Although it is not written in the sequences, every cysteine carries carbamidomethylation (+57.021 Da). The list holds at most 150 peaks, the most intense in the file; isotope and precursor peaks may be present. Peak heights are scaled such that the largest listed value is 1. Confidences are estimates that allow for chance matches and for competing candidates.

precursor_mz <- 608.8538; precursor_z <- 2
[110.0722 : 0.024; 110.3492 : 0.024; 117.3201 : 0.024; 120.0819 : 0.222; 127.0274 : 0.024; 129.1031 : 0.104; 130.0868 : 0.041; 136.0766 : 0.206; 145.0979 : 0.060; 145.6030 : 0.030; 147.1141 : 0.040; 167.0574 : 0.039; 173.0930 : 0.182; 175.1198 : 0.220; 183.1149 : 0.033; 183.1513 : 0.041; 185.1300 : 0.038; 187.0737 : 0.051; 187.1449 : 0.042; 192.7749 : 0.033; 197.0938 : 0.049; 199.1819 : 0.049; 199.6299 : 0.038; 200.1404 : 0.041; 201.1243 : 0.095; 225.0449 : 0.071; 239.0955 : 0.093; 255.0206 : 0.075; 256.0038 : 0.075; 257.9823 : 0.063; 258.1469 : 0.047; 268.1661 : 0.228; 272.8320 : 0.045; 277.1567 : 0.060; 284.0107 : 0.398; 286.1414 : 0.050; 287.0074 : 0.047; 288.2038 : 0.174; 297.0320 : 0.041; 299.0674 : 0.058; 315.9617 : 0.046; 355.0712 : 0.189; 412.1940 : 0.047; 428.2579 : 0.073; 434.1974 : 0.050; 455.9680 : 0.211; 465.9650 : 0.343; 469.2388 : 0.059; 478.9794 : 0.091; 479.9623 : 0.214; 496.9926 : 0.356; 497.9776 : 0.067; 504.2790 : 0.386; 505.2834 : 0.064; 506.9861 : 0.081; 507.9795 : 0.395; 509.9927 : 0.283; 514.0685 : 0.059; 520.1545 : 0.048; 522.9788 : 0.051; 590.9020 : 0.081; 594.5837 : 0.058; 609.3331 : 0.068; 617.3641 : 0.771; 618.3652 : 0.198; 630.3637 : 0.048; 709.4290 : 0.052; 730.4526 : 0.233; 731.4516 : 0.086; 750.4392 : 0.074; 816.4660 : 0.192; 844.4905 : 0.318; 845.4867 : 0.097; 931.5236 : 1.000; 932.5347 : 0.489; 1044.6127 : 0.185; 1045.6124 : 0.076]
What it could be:
1. ATISNILSELR, probability 99%
Elemental formula: C52H93N15O18; Precursor neutral mass: 1215.693 Da
Peak assignments: y1 at 175.1198 | y2 at 288.2038 | y4 at 504.2790 | y5 at 617.3641 | y6 at 730.4526 | y7 at 844.4905 | y8 at 931.5236 | y9 at 1044.6127 | b2 at 173.0930 | b3-H2O at 268.1661 | b5-H2O at 469.2388 | a2 at 145.0979 | IS-H2O internal at 183.1149 | IS internal at 201.1243 | y4 iso1 at 505.2834 | y5 iso1 at 618.3652 | y6 iso1 at 731.4516 | y7 iso1 at 845.4867 | y8 iso1 at 932.5347 | y9 iso1 at 1045.6124

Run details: The material is from Homo sapiens. The experiment used HCD for fragmentation.